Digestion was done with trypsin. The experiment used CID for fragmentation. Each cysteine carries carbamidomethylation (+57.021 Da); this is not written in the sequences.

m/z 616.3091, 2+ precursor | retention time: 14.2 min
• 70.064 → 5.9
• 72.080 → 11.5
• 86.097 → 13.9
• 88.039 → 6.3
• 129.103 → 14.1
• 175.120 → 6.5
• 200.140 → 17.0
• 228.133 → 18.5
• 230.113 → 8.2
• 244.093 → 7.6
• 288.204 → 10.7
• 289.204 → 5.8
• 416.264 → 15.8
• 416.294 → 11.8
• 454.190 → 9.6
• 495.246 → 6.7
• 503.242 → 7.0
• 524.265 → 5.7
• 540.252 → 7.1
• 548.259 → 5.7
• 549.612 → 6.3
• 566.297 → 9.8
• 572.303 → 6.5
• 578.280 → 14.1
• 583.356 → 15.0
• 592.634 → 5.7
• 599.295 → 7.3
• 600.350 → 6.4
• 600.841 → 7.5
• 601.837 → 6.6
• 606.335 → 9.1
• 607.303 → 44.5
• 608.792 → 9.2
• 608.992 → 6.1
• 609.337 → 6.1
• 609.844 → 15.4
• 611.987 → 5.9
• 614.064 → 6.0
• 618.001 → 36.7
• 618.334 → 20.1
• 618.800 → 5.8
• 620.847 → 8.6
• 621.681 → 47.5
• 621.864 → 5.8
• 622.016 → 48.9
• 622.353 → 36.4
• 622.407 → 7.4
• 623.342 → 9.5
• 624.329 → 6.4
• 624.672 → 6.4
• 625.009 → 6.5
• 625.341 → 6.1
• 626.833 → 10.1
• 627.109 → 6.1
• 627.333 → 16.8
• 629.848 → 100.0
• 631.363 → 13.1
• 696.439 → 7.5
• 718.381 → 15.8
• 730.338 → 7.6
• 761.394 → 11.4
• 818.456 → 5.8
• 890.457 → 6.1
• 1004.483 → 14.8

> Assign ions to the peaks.
175.120 [y1] | 288.204 [y2] | 416.264 [y3] | 761.394 [y6] | 1004.483 [y8] | 228.133 [b2] | 454.190 [b4-NH3] | 200.140 [a2] | 607.303 [p-H2O(2+)] | 72.080 [imm V] | 86.097 [imm L/I] | 88.039 [imm D]

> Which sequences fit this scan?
{"QVDQMDVQLR": "very strong, 98%"}

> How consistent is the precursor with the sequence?
The theoretical m/z is 616.3086, which gives an error of +0.8 ppm.